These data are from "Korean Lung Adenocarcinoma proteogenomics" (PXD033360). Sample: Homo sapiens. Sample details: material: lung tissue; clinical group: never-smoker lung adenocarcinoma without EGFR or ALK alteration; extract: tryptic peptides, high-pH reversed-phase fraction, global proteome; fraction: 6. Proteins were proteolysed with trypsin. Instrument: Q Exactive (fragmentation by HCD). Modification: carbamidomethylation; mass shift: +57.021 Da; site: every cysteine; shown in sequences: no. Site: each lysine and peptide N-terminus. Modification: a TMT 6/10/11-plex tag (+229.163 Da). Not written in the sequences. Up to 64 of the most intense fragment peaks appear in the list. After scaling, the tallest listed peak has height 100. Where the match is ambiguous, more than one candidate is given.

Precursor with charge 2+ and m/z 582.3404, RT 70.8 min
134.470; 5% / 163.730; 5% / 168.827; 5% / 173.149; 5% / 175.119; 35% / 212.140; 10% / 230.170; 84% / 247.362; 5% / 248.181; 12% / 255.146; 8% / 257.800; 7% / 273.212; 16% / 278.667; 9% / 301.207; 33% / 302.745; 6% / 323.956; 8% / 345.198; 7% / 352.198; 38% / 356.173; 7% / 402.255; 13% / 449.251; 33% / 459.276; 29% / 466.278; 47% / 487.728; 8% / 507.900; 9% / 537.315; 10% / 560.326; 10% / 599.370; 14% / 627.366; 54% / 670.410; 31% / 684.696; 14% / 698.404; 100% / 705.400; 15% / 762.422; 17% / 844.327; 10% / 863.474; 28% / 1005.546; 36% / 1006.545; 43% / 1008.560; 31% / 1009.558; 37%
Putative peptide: ATGPAAPPPR
Probability correct: 0.99
PTMs: only the fixed ones
Elemental formula: C49[13C]4H87N14[15N]O14
Theoretical neutral mass: 1162.6661 Da
Explained intensity: 68%
Source protein: Synemin (SYNM, O15061)
Location: 170-179
What each peak is: [(175.119, "y1"), (230.170, "intact tag"), (255.146, "y2-NH3"), (273.212, "a1"), (301.207, "b1"), (352.198, "y3-NH3"), (402.255, "b2"), (449.251, "y4-NH3"), (459.276, "b3"), (466.278, "y4"), (537.315, "y5"), (599.370, "a5"), (627.366, "b5"), (670.410, "a6"), (698.404, "b6"), (705.400, "y7"), (762.422, "y8"), (863.474, "y9")]